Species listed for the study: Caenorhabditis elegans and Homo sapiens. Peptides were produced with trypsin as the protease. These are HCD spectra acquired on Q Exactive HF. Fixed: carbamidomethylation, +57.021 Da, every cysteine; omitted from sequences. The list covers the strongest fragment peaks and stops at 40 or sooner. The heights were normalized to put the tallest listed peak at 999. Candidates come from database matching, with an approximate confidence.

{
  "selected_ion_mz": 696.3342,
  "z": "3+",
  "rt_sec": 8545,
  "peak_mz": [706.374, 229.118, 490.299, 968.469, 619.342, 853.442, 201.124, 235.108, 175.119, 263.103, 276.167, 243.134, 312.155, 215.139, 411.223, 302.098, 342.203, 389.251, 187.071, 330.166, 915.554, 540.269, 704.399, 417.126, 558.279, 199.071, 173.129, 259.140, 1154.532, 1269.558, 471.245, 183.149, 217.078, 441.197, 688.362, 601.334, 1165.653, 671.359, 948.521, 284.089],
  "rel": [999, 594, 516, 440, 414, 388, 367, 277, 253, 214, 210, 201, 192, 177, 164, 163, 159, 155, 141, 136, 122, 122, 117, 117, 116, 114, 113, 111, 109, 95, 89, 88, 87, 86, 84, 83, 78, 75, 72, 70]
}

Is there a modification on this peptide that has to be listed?
No, none to report.

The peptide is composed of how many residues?
A total of 18 residues.

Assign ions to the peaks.
y1+ +R = 175.119 | y2+ +T = 276.167 | y3+ +L = 389.251 | y4+ +T = 490.299 | y5+ +E = 619.342 | y6+ +S = 706.374 | y7+ +F = 853.442 | y8+ +D = 968.469 | y10+ +GE = 1154.532 | y11+ +D = 1269.558 | b2+ +VE = 229.118 | b3+ +I = 342.203 | b4+ +E = 471.245 | b5+ +S = 558.279 | b6+ +L = 671.359 | y2-NH3+ = 259.140 | y5-H2O+ = 601.334 | y6-H2O+ = 688.362 | b5-H2O+ = 540.269 | a2+ = 201.124 | internal GE = 187.071 | internal TL = 215.139 | internal FS = 235.108 | internal EI = 243.134 | internal FD = 263.103 | internal DGE-H2O = 284.089 | internal DGE = 302.098 | internal IES-H2O = 312.155 | internal IES = 330.166 | internal DGED = 417.126

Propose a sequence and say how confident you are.
  VEIESLFDGEDFSETLTR (prob. 99%)

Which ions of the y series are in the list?
y1, y2, y3, y4, y5, y6, y7, y8, y10 and y11.